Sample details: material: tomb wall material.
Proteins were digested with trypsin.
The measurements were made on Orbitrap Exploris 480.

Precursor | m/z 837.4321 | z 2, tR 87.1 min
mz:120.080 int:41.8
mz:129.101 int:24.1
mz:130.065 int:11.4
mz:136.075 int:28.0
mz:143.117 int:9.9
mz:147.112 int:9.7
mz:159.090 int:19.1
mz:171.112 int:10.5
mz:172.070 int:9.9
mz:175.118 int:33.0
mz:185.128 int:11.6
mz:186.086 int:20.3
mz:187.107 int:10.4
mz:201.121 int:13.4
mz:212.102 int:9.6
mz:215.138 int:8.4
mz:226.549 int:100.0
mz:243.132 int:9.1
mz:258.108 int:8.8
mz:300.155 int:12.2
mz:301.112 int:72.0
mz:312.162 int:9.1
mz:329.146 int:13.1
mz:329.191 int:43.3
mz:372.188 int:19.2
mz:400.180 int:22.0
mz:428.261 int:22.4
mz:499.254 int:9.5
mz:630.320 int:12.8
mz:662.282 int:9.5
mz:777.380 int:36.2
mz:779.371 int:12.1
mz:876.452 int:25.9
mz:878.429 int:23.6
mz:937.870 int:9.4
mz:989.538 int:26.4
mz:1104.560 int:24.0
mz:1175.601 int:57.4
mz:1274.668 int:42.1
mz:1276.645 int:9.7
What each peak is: 120.080 is immonium F; 143.117 is internal-VA-CO; 171.112 is internal-VA; 175.118 is y1; 186.086 is b2; 300.155 is internal-ADL; 301.112 is b3; 312.162 is y3-NH3; 329.146 is internal-NDV; 329.191 is y3; 372.188 is a4; 400.180 is b4; 428.261 is y4; 630.320 is y6; 777.380 is y7; 876.452 is y8; 989.538 is y9; 1104.560 is y10; 1175.601 is y11; 1274.668 is y12
Interpretation: ANDVVADLVFSDVPGR (confidence 99%)
Mods: none
Molecular formula: C73H116N20O25
Share of listed intensity explained: 61%
Order not shown by the fragments: A1-N2, S11-D12, P14-G15